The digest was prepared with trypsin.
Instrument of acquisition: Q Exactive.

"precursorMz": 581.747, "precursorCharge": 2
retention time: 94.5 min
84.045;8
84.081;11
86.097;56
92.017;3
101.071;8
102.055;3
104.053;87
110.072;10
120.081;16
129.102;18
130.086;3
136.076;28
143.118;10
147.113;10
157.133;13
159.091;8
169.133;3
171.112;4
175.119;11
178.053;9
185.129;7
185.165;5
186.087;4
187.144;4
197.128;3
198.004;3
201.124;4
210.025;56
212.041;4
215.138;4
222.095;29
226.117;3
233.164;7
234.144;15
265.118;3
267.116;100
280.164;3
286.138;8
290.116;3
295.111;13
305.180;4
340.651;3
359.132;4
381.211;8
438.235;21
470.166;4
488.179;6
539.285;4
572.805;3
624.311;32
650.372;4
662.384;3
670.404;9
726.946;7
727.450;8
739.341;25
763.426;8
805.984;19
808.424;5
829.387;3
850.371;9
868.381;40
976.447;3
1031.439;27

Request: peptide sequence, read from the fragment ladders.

Converting the precursor at m/z 581.747 (2+) to neutral mass gives 1161.479 Da.

Start at 19.018 (water plus a proton) and follow the y series from the C-terminus:
y1 147.113: +128.095 = K
y2 234.144: +87.031 = S
y3 381.211: +147.067 = F
y4 438.235: +57.024 = G
y5 624.311: +186.076 = W
y6 739.341: +115.030 = D
y7 868.381: +129.040 = E
y8 1031.439: +163.058 = Y
From the final y ion to the whole peptide (MH+): 131.05 = M

Answer: the peptide is MYEDWGFSK, with calculated mass 1161.480 Da.

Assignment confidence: near certain
Assignments: 84.045 is imm(E-H2O), 84.081 is imm(K-NH3), 102.055 is imm(E), 104.053 is imm(M), 120.081 is imm(F), 129.102 is y1-H2O, 130.086 is y1-NH3, 136.076 is imm(Y), 147.113 is y1, 159.091 is imm(W), 234.144 is y2, 267.116 is a2, 295.111 is b2, 359.132 is int DWG, 381.211 is y3, 438.235 is y4, 488.179 is int EDWG, 624.311 is y5, 739.341 is y6, 850.371 is y7-H2O, 868.381 is y7, 1031.439 is y8